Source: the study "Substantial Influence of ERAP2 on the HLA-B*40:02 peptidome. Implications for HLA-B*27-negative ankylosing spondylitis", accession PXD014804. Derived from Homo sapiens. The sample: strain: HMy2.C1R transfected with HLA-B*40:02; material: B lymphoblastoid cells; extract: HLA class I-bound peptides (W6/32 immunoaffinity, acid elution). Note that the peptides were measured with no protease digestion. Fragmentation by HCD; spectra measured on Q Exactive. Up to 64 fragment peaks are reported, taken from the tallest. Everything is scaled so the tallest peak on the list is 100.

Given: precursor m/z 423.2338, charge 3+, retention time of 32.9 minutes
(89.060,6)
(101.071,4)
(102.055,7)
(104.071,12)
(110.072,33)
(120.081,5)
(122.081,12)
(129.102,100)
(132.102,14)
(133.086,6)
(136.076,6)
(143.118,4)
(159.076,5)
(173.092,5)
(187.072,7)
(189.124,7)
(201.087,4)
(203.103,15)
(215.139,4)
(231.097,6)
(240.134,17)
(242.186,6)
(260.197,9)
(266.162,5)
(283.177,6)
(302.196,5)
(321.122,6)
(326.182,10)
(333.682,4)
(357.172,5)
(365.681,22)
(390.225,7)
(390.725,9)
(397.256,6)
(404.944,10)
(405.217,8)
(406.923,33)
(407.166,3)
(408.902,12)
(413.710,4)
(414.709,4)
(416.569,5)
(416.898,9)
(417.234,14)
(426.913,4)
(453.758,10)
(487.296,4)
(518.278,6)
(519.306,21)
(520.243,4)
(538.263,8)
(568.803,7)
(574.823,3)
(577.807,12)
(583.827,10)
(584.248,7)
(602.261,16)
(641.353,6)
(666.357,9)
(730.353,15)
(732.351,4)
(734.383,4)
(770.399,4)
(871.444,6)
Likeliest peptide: TEFRSLHHKL, confident
PTMs: none
Chemical formula: C57H90N18O15
Calculated monoisotopic mass: 1266.6833 Da
Explained intensity: 26%
Bond coverage: 6 of 9
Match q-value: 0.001
Order taken from the database: F3-L6
Interpreted peaks:
  102.055 E immonium
  110.072 H immonium
  120.081 F immonium
  132.102 y1
  203.103 a2
  231.097 b2
  242.186 y2-18
  260.197 y2
  397.256 y3
  417.234 parent-18(3+)
  519.306 y8(2+)
  568.803 b9(2+)
  574.823 y9-18(2+)
  583.827 y9(2+)
  734.383 b6
  871.444 b7